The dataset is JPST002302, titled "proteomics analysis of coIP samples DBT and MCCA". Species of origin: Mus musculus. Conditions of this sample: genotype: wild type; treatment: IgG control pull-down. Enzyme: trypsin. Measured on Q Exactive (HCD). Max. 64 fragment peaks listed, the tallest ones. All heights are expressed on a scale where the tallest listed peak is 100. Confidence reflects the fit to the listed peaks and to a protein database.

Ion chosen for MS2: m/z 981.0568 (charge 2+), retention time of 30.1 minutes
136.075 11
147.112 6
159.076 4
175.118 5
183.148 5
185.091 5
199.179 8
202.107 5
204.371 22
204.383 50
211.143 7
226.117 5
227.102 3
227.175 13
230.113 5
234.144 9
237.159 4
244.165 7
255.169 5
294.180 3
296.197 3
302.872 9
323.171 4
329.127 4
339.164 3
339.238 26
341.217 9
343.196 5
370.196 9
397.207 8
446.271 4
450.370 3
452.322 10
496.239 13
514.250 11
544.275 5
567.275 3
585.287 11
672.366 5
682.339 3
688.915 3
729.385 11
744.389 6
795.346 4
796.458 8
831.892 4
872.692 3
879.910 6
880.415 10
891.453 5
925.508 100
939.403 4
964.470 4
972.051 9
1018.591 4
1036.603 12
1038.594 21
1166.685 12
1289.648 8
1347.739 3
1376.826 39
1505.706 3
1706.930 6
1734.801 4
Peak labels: y1 +R (175.118) | y4 +TLG (446.271) | y6 +PE (672.366) | y7 +G (729.385) | y9 +PV (925.508) | y10 +I (1038.594) | y11 +K (1166.685) | y13 +PI (1376.826) | y13(2+) (688.915) | y16(2+) +SGA (796.458) | y17 +D (1706.930) | b2 +[+42.0106]-VL (255.169) | b3 +D (370.196) | b5 +SG (514.250) | b6 +A (585.287) | b7 +P (682.339) | b10 +IKI (1036.603) | b2-H2O (237.159) | b5-H2O (496.239) | b6-H2O (567.275) | b10-H2O (1018.591) | a2 (227.175) | precursor-H2O(2+) (972.051) | PI-CO internal (183.148) | PI internal (211.143) | GAP internal (226.117) | PE internal (227.102) | PIK internal (339.238) | PIKI internal (452.322)
Sequences that fit:
* [+42.0106]-VLDSGAPIKIPVGPETLGR, very likely, 85%
Modifications: acetylation on the N-terminus; Calculated monoisotopic mass: 1960.0993 Da; Cleavages seen: 12 of 18; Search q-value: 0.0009; From protein: ATP synthase F(1) complex catalytic subunit beta, mitochondrial (Atp5f1b, P56480); Residues: 125-143; Neutral mass: 1960.099 Da